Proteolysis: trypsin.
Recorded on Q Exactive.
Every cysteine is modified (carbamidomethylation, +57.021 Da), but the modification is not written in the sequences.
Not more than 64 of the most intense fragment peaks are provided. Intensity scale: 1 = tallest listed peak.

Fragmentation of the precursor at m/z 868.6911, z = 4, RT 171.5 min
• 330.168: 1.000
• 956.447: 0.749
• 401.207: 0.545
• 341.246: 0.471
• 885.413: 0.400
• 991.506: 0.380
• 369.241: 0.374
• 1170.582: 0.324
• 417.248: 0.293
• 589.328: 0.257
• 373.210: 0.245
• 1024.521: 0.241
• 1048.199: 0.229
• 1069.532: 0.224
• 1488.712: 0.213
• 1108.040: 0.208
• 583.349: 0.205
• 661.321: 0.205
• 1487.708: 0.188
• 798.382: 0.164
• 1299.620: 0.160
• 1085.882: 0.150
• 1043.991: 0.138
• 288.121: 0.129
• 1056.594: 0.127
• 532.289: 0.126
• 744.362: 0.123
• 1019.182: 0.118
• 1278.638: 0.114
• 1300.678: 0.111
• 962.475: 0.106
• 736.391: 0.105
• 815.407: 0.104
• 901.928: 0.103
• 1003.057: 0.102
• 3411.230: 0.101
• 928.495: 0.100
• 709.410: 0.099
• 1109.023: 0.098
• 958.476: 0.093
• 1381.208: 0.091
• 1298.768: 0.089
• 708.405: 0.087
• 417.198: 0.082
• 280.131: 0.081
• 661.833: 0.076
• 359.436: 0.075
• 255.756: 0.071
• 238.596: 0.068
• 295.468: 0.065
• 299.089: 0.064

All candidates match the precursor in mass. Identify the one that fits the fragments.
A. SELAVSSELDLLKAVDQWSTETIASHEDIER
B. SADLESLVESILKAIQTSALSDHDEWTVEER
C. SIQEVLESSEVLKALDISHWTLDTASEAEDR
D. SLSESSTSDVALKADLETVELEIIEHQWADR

A

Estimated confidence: 99%
Peak annotations:
| m/z | ion |
|---|---|
| 417.248 | y3 +IER |
| 661.321 | y5 +ED |
| 798.382 | y6 +H |
| 885.413 | y7 +S |
| 956.447 | y8 +A |
| 1069.532 | y9 +I |
| 1170.582 | y10 +T |
| 1299.620 | y11 +E |
| 1487.708 | y13 +ST |
| 744.362 | y13²⁺ |
| 1043.991 | y18²⁺ |
| 1108.040 | y19²⁺ +K |
| 1278.638 | y22²⁺ +DLL |
| 962.475 | y25³⁺ +SEL |
| 991.506 | y26³⁺ +S |
| 1024.521 | y27³⁺ +V |
| 1048.199 | y28³⁺ +A |
| 1085.882 | y29³⁺ +L |
| 330.168 | b3 +SEL |
| 401.207 | b4 +A |
| 1019.182 | b28³⁺ |
| 373.210 | a4 |
| 417.198 | internal SSEL |
| 1488.712 | y13 13C |